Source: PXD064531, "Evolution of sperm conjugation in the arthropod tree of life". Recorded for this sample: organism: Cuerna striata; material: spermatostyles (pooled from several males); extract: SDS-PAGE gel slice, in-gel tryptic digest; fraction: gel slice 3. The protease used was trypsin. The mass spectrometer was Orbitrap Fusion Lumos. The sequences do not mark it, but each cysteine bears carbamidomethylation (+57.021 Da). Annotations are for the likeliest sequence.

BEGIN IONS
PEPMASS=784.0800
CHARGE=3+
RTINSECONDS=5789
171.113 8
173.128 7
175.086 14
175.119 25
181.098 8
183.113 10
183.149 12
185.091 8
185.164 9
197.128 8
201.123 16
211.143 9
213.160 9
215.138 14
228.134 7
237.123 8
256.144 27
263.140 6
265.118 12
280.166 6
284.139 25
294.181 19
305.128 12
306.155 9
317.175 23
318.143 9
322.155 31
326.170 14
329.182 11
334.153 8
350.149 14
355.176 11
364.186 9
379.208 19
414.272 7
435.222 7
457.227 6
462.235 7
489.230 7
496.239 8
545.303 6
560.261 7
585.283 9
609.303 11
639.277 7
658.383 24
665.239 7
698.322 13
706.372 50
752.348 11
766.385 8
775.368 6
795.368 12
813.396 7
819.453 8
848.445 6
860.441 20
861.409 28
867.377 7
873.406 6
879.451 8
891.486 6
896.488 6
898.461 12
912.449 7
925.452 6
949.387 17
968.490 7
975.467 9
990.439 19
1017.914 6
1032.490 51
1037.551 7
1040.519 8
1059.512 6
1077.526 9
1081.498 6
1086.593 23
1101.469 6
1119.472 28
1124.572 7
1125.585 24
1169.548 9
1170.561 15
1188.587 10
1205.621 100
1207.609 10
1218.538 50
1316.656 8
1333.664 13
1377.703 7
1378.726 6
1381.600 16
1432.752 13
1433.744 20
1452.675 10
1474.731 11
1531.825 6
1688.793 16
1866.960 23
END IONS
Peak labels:
  294.18 y(2) +FK
  197.13 y(3)++ +V
  1205.62 y(10)
  1333.66 y(11) +Q
  1432.75 y(12) +V
  1531.83 y(13) +V
  898.46 y(15)++ +TY
  1866.96 y(16) +A
  201.12 b(2) +LS
  355.18 y(6)-NH3++
  1188.59 y(10)-NH3
  1316.66 y(11)-NH3
  183.11 b(2)-H2O
  280.17 b(3)-H2O
  173.13 a(2)
  1433.74 y(12) M+1
Candidate: LSPWATYVVQPPREEGFVFK, highly likely
Modifications: none
Formula: C113H164N26O29
Share of listed intensity explained: 21%
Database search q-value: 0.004
Measured neutral mass: 2349.218 Da
Stretches of unproven order: L1-S2, P3-W4, T6-Y7, P11-F17, F19-K20